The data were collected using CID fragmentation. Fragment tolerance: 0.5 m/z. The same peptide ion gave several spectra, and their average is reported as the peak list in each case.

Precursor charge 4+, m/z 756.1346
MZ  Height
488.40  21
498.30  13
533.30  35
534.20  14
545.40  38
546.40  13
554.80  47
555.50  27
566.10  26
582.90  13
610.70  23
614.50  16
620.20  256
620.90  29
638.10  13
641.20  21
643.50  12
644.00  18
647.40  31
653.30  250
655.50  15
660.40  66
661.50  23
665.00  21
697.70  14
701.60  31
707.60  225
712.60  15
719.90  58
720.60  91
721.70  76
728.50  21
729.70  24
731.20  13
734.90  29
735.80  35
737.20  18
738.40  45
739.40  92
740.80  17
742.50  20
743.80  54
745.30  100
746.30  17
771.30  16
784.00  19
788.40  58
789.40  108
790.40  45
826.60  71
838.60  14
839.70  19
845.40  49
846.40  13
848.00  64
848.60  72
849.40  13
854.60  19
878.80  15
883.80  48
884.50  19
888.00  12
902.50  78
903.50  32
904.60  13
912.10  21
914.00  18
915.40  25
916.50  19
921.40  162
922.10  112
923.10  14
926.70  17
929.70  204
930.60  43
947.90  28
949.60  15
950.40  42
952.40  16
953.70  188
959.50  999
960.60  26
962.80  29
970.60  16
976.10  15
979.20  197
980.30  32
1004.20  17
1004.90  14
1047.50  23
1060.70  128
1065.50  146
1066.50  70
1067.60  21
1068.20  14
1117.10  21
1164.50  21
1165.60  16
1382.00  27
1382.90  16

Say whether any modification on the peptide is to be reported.
No, none to report.

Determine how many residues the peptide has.
The peptide has 26 residues.

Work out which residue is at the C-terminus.
K, lysine.

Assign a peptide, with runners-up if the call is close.
RNPQKEEIIGSGEQQYVYIEDGDLIK
Confidence in the match: very high
Could also be: none in contention

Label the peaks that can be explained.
{"y4+": 488.40, "y5+": 545.40, "y6+": 660.40, "y7+": 789.40, "y8+": 902.50, "y9+": 1065.50, "y10+": 1164.50, "b13++": 719.90, "b16++": 929.70, "b16+++": 620.20, "b17++": 979.20, "b17+++": 653.30, "b18++": 1060.70, "b18+++": 707.60, "b19++": 1117.10, "b19+++": 745.30, "b25+++": 959.50, "y9-H2O+": 1047.50, "b19-H2O+++ or b19-NH3+++": 739.40, "y5+ isotope": 546.40, "y6+ isotope": 661.50, "y7+ isotope": 790.40, "y8+ isotope": 903.50, "y9+ isotope": 1066.50}

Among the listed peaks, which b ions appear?
b13, b16, b17, b18, b19 and b25.